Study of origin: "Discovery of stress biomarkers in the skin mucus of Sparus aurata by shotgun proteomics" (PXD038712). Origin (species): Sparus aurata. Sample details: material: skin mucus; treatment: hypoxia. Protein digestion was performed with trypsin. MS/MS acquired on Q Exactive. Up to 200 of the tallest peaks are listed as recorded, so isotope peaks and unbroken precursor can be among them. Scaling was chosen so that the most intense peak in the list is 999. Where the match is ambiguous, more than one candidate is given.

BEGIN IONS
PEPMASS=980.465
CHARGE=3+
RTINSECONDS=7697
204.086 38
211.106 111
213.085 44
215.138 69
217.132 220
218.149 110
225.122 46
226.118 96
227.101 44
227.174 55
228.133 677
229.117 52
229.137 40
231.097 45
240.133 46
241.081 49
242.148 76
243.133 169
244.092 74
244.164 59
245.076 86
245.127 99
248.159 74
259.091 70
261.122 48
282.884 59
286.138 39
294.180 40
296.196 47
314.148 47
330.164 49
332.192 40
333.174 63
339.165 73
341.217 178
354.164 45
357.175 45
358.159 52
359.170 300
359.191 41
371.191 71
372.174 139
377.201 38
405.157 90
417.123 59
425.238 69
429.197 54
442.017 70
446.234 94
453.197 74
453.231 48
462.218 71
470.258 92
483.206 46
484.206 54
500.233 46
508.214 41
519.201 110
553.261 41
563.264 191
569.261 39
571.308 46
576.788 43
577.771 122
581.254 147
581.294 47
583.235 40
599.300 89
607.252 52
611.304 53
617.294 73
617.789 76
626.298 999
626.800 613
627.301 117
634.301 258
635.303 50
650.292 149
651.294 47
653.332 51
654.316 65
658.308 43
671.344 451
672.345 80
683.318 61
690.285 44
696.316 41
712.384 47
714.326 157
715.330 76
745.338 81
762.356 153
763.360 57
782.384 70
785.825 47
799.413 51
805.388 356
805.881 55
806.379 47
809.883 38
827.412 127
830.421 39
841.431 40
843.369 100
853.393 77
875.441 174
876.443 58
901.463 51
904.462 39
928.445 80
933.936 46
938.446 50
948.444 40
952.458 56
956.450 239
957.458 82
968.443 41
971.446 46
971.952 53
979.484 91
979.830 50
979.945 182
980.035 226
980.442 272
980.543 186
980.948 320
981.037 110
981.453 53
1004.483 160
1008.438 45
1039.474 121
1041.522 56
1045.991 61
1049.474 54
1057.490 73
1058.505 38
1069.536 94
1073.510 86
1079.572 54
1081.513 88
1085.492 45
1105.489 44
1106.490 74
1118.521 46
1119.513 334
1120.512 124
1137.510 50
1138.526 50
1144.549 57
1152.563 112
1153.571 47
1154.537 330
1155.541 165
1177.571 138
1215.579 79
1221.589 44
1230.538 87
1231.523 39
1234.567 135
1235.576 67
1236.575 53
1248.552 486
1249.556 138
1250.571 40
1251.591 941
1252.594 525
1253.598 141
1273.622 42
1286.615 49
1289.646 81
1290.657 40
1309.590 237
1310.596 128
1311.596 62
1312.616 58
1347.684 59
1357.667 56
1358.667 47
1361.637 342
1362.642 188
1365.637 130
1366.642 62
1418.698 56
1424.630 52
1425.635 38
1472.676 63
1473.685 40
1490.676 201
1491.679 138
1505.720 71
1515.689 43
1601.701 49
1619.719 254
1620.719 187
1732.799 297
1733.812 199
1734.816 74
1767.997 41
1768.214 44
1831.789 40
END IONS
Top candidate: IALDEGDIELTC(cam)PFNPPEEQPQNGQK
Reliability: 98%
Runners-up: none in contention
Mods: carbamidomethylation on C12; Chemical formula: C126H195N33O46S; Explained intensity: 38%; Source protein: Uncharacterized LOC115578787 (LOC115578787, A0A671VS94); Protein positions: 1822-1847; Taxon: Sparus aurata
Ions assigned:
GDI internal 286.138
y3 332.192
LDE internal 358.159
PFN internal 359.170
C(cam)PF internal 405.157
DEGD internal 417.123
ALDE internal 429.197
y4 446.234
PPEE internal 453.197
C(cam)PFN internal 519.201
y10-NH3²⁺ 569.261
a6 571.308
y10²⁺ 577.771
PPEEQ internal 581.254
b6-H2O 581.294
b6 599.300
y11-H2O²⁺ 617.294
y11-NH3²⁺ 617.789
y11²⁺ 626.298
y11²⁺ isotope 626.800
y11²⁺ 2nd isotope 627.301
y6-NH3 654.316
y6 671.344
y6 isotope 672.345
y12²⁺ 683.318
b7-H2O 696.316
b7 714.326
b7 isotope 715.330
y7-NH3 782.384
a8 799.413
y14²⁺ 805.388
b8 827.412
y8 928.445
b9-H2O 938.446
b9 956.450
b9 isotope 957.458
y9-H2O 1039.474
y9 1057.490
b10 1069.536
y10-NH3 1137.510
b11-H2O 1152.563
b11-H2O isotope 1153.571
y10 1154.537
y10 isotope 1155.541
y11-NH3 1234.567
y11-NH3 isotope 1235.576
y11-NH3 2nd isotope 1236.575
y11 1251.591
y11 isotope 1252.594
y11 2nd isotope 1253.598
b12-H2O 1312.616
y12 1365.637
y12 isotope 1366.642